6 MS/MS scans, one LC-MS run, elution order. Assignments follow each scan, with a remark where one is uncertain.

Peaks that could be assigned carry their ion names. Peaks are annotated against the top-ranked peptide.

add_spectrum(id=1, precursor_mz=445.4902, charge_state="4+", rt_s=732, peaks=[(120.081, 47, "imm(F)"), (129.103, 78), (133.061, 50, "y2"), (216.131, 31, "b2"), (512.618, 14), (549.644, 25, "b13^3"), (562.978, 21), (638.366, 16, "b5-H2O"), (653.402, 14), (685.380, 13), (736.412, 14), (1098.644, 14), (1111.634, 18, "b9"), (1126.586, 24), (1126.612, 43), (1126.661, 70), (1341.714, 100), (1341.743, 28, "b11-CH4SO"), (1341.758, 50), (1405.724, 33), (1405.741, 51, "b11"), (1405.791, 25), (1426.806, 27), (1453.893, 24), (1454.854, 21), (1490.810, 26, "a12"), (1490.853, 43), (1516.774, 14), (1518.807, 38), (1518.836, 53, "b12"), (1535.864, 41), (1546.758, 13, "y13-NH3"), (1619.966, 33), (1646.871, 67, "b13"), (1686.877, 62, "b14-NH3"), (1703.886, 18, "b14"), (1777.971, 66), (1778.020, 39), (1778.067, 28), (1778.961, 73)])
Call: SKFHRVIKDFM[Oxidation]IQGG (90%)

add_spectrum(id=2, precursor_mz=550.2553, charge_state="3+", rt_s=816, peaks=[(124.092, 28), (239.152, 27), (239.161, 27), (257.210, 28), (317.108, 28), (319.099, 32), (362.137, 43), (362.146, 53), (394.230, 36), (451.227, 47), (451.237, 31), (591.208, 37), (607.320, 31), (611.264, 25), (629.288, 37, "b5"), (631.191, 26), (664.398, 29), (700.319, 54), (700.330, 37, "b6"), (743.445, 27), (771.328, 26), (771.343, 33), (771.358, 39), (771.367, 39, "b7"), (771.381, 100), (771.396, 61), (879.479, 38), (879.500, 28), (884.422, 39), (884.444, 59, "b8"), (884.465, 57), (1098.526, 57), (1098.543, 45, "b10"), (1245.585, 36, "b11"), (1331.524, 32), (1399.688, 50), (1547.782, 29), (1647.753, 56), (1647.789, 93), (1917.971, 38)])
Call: KDQQEAALVDM[Oxidation]VNDG (90%)

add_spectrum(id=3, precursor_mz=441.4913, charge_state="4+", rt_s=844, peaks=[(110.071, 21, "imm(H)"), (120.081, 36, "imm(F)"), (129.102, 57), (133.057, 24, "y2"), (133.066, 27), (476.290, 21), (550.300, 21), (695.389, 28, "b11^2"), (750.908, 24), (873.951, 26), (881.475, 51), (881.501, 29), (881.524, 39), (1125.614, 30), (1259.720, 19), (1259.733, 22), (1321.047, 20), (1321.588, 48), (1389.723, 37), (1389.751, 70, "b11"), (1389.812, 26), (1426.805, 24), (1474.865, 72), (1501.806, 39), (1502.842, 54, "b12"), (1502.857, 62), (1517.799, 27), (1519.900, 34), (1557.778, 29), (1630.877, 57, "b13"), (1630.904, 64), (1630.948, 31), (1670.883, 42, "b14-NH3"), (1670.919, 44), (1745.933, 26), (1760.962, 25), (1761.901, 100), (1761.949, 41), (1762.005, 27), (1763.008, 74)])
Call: SKFHRVIKDFMIQGG (60%)

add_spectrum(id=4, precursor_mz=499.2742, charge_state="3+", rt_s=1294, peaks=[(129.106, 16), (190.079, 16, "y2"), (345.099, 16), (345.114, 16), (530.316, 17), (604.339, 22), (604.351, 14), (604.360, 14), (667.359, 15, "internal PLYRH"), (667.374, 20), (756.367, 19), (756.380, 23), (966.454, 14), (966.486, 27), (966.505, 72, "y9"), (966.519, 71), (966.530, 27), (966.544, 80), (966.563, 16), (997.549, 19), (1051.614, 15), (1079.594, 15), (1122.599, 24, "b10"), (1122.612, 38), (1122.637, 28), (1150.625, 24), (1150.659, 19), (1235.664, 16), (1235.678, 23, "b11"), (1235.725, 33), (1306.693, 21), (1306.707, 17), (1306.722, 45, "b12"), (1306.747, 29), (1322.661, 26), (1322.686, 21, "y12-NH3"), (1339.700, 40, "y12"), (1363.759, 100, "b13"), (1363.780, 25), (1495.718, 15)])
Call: GVPLYRHIADLAGN (90%)

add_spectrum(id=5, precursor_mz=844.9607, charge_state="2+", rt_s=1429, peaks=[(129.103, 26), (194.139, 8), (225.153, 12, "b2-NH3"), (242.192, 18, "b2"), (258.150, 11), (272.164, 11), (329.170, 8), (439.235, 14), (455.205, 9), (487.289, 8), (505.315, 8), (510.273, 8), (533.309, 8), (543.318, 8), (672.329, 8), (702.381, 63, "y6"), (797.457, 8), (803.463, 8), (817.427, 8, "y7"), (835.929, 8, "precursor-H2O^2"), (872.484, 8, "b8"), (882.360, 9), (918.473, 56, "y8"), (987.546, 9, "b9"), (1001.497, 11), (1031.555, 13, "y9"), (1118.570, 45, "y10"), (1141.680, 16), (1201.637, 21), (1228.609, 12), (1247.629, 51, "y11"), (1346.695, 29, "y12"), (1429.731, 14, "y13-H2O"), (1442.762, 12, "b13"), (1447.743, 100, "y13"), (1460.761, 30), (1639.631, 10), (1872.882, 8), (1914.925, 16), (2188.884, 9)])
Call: IKTVESITDIRADID (99%)

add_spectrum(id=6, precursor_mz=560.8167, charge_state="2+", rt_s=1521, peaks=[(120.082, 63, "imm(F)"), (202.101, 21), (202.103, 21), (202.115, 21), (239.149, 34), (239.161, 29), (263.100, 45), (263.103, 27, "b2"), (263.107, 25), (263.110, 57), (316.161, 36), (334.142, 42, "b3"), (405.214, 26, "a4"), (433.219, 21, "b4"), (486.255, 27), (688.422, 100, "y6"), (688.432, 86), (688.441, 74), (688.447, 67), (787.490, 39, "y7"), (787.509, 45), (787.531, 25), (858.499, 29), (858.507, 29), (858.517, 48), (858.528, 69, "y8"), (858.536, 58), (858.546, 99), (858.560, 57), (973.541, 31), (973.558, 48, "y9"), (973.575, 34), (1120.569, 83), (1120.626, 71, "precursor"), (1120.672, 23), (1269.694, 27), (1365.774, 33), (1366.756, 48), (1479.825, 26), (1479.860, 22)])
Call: FDAVTDVIIK (85%)

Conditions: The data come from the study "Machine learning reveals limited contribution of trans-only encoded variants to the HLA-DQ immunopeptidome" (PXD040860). Species: Homo sapiens. Conditions of this sample: run type: fraction series; strain: IHW09063; material: HLA-homozygous B lymphoblastoid cells; medium: RPMI with 15% fetal bovine serum and sodium pyruvate; extract: HLA-DQ-bound peptides (SPVL3 antibody affinity eluate); fraction: RP-HPLC fraction 21. The peptides were analyzed without enzymatic digestion. Instrument: TripleTOF 5600.